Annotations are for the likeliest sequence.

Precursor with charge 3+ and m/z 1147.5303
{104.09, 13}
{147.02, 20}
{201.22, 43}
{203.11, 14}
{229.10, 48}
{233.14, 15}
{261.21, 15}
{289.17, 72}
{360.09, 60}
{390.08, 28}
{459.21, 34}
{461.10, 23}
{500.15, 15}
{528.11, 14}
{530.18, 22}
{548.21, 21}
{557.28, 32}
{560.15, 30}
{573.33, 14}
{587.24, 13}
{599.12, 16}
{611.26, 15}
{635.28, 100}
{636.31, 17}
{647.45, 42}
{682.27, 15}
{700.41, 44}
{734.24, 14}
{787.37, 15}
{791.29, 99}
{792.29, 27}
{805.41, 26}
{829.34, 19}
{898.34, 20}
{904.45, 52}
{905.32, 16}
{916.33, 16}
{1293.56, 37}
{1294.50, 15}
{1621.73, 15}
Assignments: y3 289.17; y5 461.10; y6 548.21; y7 635.28; y8 734.24; y9 791.29; y10 904.45; y13 1293.56; y16 1621.73; b2 229.10; b3 360.09; b4 459.21; b5 560.15; b8 805.41; y6-H2O 530.18; b7-H2O 700.41; b8-H2O 787.37; a2 201.22; y13(2+) or b6 647.45; imm M 104.09; y7 isotope 636.31; y9 isotope 792.29; y10 isotope 905.32; y13 isotope 1294.50
Suggested sequence: DLMVTSASPGDSEAGGGTSVISQPYELGVSSGDGGR
Certainty: 90%
PTMs: none
Matched intensity: 76%
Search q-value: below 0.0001

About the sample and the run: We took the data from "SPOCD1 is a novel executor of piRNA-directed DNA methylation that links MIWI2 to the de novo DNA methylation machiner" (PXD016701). Organism of origin: Mus musculus. Sample conditions: material: foetal testis; time: embryonic day 16.5; genotype: wild type; treatment: benzonase; extract: anti-HA immunoprecipitation. Cleavage enzyme: trypsin. Note that the data were acquired on Orbitrap Fusion Lumos with HCD fragmentation. Fragment tolerance: 0.5 m/z.